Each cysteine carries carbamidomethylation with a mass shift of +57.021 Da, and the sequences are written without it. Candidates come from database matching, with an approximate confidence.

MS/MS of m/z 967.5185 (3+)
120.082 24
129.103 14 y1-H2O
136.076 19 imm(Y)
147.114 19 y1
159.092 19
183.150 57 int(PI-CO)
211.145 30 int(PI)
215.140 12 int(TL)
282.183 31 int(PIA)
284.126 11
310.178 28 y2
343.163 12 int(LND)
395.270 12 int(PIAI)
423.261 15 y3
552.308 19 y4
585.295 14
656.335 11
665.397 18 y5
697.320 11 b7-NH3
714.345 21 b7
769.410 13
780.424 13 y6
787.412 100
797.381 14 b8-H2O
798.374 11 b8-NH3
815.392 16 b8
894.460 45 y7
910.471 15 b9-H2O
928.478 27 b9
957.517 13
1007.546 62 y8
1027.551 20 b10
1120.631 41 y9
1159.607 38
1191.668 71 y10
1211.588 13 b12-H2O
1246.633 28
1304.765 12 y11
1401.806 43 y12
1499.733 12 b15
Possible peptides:
1. IGDSNQVTLVDSVGNPIAILNDIEIYK 99%
Molecular formula: C128H210N32O44
Calculated monoisotopic mass: 2899.5179 Da
Mass error: +5.4 ppm
Cleavages seen: 16 of 26
Residues whose order the peaks leave open: I1-V7, D11-N15

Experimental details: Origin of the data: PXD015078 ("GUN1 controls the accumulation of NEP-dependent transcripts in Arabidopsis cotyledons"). The sample derives from Arabidopsis thaliana. Soluble proteins from ground 6 DAS seedlings in HEPES buffer, short SDS-PAGE, in-gel trypsin digestion; nanoLC on a 40 cm C18 column, 60 min gradient, Q Exactive HF DDA (top 30). Experimental condition: strain: Col-0; genotype: wild type; material: seedlings (cotyledons); treatment: lincomycin; time: 6 days after sowing; extract: soluble protein fraction. The proteins were cleaved with trypsin.